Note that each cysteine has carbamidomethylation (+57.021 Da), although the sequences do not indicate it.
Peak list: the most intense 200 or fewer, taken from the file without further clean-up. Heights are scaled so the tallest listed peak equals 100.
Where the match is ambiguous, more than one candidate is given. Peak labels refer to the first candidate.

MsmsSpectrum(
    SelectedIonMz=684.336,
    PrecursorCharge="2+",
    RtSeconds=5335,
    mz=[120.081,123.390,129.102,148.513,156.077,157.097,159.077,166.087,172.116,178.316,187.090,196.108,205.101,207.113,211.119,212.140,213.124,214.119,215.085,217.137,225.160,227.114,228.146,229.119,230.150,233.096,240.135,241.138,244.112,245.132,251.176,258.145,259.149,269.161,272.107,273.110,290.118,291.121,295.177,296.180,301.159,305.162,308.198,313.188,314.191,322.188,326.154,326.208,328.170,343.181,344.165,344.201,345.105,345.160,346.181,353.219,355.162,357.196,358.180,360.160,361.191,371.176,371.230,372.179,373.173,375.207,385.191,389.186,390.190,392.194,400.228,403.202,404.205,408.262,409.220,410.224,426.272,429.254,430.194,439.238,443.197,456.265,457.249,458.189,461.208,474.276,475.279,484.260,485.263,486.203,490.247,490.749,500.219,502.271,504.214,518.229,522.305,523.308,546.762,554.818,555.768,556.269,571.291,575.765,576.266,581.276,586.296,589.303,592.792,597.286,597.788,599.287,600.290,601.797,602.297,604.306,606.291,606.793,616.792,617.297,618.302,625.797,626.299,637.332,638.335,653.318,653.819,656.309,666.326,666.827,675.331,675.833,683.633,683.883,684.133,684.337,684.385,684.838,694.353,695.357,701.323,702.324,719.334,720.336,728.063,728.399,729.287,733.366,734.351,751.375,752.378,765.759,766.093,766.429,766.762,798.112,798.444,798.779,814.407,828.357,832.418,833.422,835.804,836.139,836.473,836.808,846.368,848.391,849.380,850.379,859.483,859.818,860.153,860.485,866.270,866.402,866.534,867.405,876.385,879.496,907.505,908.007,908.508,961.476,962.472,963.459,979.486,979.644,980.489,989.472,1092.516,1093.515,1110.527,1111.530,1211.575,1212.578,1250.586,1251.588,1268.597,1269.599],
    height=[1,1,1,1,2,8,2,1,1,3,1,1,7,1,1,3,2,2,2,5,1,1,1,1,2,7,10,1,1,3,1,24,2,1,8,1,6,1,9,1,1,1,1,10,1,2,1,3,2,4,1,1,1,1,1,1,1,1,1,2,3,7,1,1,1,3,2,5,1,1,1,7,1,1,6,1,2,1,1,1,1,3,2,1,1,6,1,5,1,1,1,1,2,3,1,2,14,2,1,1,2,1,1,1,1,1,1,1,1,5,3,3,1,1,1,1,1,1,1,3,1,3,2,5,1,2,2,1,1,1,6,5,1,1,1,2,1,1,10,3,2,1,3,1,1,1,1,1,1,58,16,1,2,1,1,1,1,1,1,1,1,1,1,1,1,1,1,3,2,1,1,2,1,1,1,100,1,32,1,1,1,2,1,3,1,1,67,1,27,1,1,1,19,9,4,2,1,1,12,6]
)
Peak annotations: 120.08 -> immonium F, 129.10 -> a2, 157.10 -> b2, 159.08 -> int. GT, 166.09 -> y1, 205.10 -> int. TM-CO, 215.09 -> int. TM-H2O, 217.14 -> int. ML-CO, 229.12 -> int. LD, 230.15 -> a3, 233.10 -> int. TM, 240.14 -> b3-H2O, 241.14 -> b3-H2O iso1, 245.13 -> int. ML, 258.15 -> b3, 259.15 -> b3 iso1, 272.11 -> int. GTM-H2O, 273.11 -> int. GTM-H2O iso1, 290.12 -> int. GTM, 291.12 -> int. GTM iso1, 305.16 -> y2-NH3, 322.19 -> y2, 328.17 -> int. TML-H2O, 345.11 -> int. DGGD, 346.18 -> int. TML, 360.16 -> int. MLD, 361.19 -> a4, 371.18 -> b4-H2O, 372.18 -> b4-H2O iso1, 373.17 -> int. GDLS, 389.19 -> b4, 390.19 -> b4 iso1, 392.19 -> y3-NH3, 403.20 -> int. GTML, 404.21 -> int. GTML iso1, 409.22 -> y3, 410.22 -> y3 iso1, 461.21 -> int. TMLD, 474.28 -> a5, 475.28 -> a5 iso1, 484.26 -> b5-H2O, 485.26 -> b5-H2O iso1, 490.25 -> y9++, 490.75 -> y9++ iso1, 502.27 -> b5, 522.31 -> y4, 523.31 -> y4 iso1, 546.76 -> y10-H2O++, 555.77 -> y10++, 556.27 -> y10++ iso1, 589.30 -> a6, 592.79 -> b12-H2O++, 597.29 -> y11-H2O++, 597.79 -> y11-H2O++ iso1, 599.29 -> b6-H2O, 600.29 -> b6-H2O iso1, 601.80 -> b12++, 602.30 -> b12++ iso1, 606.29 -> y11++, 606.79 -> y11++ iso1, 617.30 -> b6, 618.30 -> b6 iso1, 625.80 -> y12-H2O++, 626.30 -> y12-H2O++ iso1, 637.33 -> y5, 638.34 -> y5 iso1, 656.31 -> b7-H2O, 675.33 -> precursor-H2O++, 675.83 -> precursor-H2O++ iso1, 684.34 -> precursor++, 684.84 -> precursor++ iso1, 694.35 -> y6, 695.36 -> y6 iso1, 733.37 -> y7-H2O, 734.35 -> y7-NH3, 751.38 -> y7, 752.38 -> y7 iso1, 828.36 -> b9-H2O, 846.37 -> b9, 848.39 -> y8-H2O, 849.38 -> y8-NH3, 850.38 -> y8-NH3 iso1, 866.40 -> y8, 867.41 -> y8 iso1, 961.48 -> y9-H2O, 962.47 -> y9-H2O iso1, 979.49 -> y9, 980.49 -> y9 iso1, 1092.52 -> y10-H2O, 1093.52 -> y10-H2O iso1, 1110.53 -> y10, 1111.53 -> y10 iso1, 1211.58 -> y11, 1212.58 -> y11 iso1, 1250.59 -> y12-H2O, 1251.59 -> y12-H2O iso1, 1268.60 -> y12, 1269.60 -> y12 iso1
Match: VGTMLDGGDLSRF
Match confidence: confident, 99%
Mods: none; Elemental formula: C58H94N16O20S; Calculated monoisotopic mass: 1366.6551 Da; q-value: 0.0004; Protein match: Uromodulin (UMOD, P07911); Species: Homo sapiens; Order taken from the database: none

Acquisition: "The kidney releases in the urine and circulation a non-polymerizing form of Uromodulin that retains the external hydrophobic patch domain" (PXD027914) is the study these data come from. Sample species: Homo sapiens. Sample details: method: Orbitrap Fusion Lumos, chymotrypsin digest, EThcD. Enzyme: chymotrypsin. Precursors were fragmented using HCD.